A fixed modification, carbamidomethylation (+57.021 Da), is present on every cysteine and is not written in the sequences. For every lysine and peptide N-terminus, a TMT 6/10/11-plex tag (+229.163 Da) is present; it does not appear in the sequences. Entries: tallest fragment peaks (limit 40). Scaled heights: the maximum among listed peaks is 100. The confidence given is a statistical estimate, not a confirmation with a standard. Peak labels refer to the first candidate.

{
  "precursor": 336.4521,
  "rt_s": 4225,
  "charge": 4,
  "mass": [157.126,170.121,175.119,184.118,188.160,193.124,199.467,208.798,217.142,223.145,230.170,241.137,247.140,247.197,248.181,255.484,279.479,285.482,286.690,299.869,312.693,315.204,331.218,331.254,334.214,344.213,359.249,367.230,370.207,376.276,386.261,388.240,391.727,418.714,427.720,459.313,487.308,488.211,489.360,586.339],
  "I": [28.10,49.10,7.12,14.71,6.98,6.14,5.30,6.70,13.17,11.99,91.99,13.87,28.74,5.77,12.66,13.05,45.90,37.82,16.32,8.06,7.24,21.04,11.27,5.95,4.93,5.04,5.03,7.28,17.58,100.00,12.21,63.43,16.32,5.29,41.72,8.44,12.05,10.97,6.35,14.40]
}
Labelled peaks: 184.118 (b1^2) | 208.798 (b3^3) | 230.170 (cleaved tag) | 247.140 (b4^3) | 285.482 (b5^3) | 312.693 (b3^2) | 359.249 (y1-17) | 367.230 (b1) | 370.207 (b4^2) | 376.276 (y1) | 418.714 (b5-18^2) | 427.720 (b5^2) | 488.211 (internal TRDD) | 489.360 (y2)
Plausible peptides:
* HTRDDLK (confidence 95%)
Formula: C52[13C]8H101N15[15N]2O17
Calculated monoisotopic mass: 1341.7770 Da
Intensity explained: 48%
Cleavages seen: 5 of 6
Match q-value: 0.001
Protein: Cyclin-L1 (CCNL1, Q9UK58)
Residues: 452-458
Organism: Homo sapiens

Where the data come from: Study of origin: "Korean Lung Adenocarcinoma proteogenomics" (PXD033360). Sample origin: Homo sapiens. Sample conditions: material: lung tissue; clinical group: never-smoker lung adenocarcinoma without EGFR or ALK alteration; extract: tryptic peptides, high-pH reversed-phase fraction, global proteome; fraction: 8. The proteins were cleaved with trypsin. The instrument was Q Exactive, and the fragmentation method was HCD.